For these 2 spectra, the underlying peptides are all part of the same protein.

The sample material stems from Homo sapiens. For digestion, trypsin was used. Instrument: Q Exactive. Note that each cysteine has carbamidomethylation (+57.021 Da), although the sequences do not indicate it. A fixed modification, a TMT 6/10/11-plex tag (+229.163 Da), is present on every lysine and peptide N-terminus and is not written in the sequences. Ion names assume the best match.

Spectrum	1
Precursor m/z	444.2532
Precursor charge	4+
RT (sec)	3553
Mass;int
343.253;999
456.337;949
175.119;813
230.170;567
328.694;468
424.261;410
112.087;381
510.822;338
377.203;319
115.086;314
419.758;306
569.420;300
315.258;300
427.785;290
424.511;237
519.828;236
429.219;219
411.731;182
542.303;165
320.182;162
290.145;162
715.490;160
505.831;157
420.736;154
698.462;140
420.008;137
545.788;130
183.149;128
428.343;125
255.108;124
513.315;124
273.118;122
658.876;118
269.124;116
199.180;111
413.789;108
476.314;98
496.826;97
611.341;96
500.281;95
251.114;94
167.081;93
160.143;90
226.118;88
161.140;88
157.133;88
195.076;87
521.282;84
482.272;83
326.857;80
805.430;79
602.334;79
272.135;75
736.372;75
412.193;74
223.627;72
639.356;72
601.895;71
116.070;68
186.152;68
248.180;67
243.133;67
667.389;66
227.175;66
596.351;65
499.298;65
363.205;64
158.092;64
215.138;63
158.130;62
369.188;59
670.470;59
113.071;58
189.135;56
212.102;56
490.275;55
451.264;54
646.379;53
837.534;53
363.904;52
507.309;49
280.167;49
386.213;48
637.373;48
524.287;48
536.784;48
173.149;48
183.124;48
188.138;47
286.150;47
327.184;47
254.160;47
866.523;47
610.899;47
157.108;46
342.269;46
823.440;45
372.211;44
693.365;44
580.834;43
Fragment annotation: {"112.087": "immonium R-NH3", "157.108": "y1-H2O", "158.092": "y1-NH3", "175.119": "y1", "199.180": "int LL-CO", "215.138": "int LE-CO", "223.627": "y3²⁺", "227.175": "int LL", "230.170": "whole tag", "243.133": "int LE", "254.160": "int RP", "272.135": "y2-H2O", "273.118": "y2-NH3", "280.167": "y4²⁺", "286.150": "int ER", "290.145": "y2", "315.258": "a1", "320.182": "y5-NH3²⁺", "328.694": "y5²⁺", "343.253": "b1", "363.205": "y6-H3PO4²⁺", "411.731": "y7-H3PO4²⁺", "412.193": "y6²⁺", "419.758": "precursor-H3PO4⁴⁺", "420.008": "precursor-H3PO4⁴⁺+i", "427.785": "b5²⁺", "428.343": "a2", "429.219": "y3-NH3", "456.337": "b2", "476.314": "b6²⁺", "482.272": "int PIRD", "510.822": "b7-H3PO4²⁺", "542.303": "y4-NH3", "569.420": "b3", "639.356": "y5-NH3", "667.389": "y11-H3PO4²⁺", "670.470": "a4", "698.462": "b4", "837.534": "b5-NH3"}
Putative peptide: LLLERPS[+79.9663]PIRDR (prob. 99%)

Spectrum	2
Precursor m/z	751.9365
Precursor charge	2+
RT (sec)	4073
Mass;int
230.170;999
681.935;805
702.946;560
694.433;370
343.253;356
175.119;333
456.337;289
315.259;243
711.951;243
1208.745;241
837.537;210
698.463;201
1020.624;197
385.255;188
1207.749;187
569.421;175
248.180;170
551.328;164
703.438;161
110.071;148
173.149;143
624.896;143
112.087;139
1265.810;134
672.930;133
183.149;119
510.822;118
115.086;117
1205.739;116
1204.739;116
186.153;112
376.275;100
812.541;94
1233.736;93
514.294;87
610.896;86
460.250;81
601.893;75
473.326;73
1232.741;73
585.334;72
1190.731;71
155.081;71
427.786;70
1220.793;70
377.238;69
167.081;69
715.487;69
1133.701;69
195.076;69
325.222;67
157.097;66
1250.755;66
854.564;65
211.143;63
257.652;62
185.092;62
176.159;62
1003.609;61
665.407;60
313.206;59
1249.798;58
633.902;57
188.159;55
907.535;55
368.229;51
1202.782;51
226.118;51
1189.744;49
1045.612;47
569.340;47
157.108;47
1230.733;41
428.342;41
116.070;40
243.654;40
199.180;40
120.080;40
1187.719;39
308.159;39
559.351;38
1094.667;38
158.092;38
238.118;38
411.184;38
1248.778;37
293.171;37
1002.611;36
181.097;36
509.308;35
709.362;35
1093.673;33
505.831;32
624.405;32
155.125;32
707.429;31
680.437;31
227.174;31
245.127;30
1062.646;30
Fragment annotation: {"112.087": "immonium R-NH3", "157.108": "y1-H2O", "158.092": "y1-NH3", "175.119": "y1", "230.170": "whole tag", "315.259": "a1", "343.253": "b1", "368.229": "y3-NH3", "385.255": "y3", "427.786": "b5²⁺", "428.342": "a2", "456.337": "b2", "510.822": "b7-H3PO4²⁺", "551.328": "y5-H3PO4", "559.351": "b8-H3PO4²⁺", "569.421": "b3", "698.463": "b4", "702.946": "precursor-H3PO4²⁺", "707.429": "y6-H3PO4", "837.537": "b5-NH3", "854.564": "b5", "1062.646": "y9-H3PO4"}
Putative peptide: LLLERPS[+79.9663]PIR (prob. 99%)

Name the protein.
RNA-binding protein 15 (RBM15, Q96T37).

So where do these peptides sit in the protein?
LLLERPSPIR (694-703), LLLERPSPIRDR (694-705).

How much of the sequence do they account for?
1%, that is 12 of 977 residues.